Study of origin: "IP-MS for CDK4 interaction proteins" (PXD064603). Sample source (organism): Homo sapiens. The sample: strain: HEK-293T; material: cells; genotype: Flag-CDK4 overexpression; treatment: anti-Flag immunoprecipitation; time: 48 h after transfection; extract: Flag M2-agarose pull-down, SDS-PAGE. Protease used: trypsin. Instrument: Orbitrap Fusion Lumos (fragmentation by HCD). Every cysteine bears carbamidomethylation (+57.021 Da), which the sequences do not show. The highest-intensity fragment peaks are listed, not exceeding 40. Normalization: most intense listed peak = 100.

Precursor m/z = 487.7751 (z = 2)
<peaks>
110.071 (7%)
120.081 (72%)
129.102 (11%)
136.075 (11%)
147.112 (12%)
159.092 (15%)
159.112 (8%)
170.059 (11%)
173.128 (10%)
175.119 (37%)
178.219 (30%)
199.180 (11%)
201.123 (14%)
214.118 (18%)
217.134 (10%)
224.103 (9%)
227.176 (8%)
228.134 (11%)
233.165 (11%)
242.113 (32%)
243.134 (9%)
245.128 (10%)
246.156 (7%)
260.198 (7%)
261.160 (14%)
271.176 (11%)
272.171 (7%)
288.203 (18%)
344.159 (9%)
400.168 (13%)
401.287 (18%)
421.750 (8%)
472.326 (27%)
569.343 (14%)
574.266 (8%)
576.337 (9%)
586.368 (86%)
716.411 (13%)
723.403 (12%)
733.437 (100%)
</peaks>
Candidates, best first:
1. (fo)-NVFNALIR (prob. 90%)
Modifications: formylation on the N-terminus; Elemental formula: C44H71N13O12; Theoretical neutral mass: 973.5345 Da; Matched intensity: 64%; Source protein: Mitochondrial 2-oxoglutarate/malate carrier protein (SLC25A11, Q02978); Residues: 163-170; Taxon: Homo sapiens; Neutral mass: 973.536 Da; Order taken from the database: N1-V2
Fragment matches:
imm F 120.081
y1 175.119
LI-CO internal 199.180
a2 214.118
b2-H2O 224.103
LI internal 227.176
b2 242.113
y2-NH3 271.176
y2 288.203
y3 401.287
y4 472.326
y5-NH3 569.343
b5 574.266
y5 586.368
y6-NH3 716.411
y6 733.437